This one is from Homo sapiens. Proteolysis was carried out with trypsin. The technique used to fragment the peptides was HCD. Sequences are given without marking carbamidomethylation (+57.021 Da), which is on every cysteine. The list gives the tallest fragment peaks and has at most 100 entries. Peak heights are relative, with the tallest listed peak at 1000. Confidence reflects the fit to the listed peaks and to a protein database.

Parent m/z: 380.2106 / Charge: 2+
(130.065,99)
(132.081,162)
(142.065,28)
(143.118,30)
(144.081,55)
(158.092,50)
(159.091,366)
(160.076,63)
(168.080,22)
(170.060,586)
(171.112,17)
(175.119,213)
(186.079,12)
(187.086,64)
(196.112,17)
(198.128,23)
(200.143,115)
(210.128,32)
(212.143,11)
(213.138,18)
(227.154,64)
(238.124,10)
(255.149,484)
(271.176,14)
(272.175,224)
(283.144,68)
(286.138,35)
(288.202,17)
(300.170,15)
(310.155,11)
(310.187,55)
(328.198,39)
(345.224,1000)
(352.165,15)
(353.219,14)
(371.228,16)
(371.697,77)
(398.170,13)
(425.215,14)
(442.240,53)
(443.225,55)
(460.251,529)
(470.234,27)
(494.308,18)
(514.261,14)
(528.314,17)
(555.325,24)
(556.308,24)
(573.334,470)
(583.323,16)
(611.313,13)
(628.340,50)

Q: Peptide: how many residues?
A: Number of residues: 6.

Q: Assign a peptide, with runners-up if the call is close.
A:
- WLDGIR (prob. 99%)

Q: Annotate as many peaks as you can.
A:
ion	m/z
int GI-CO	143.118
y1-NH3	158.092
imm. W	159.091
int GI	171.112
y1	175.119
y2-NH3	271.176
a2	272.175
int LDG	286.138
y2	288.202
b2	300.170
y3-NH3	328.198
y3	345.224
p-NH3^2	371.697
y4-H2O	442.240
y4-NH3	443.225
y4	460.251
y5-H2O	555.325
y5-NH3	556.308
y5	573.334

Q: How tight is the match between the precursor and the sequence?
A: Compared with the calculated m/z (380.2110), the error amounts to -1.2 ppm.

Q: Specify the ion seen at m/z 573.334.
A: The signal at m/z 573.334 corresponds to y5, namely the last 5 residues (LDGIR), charge 1+.

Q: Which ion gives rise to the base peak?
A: m/z 345.224: y3, the last 3 residues (GIR), charge 1+.

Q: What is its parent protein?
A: Cytochrome b-c1 complex subunit 7 (UQCRB, P14927), residues 13 to 18.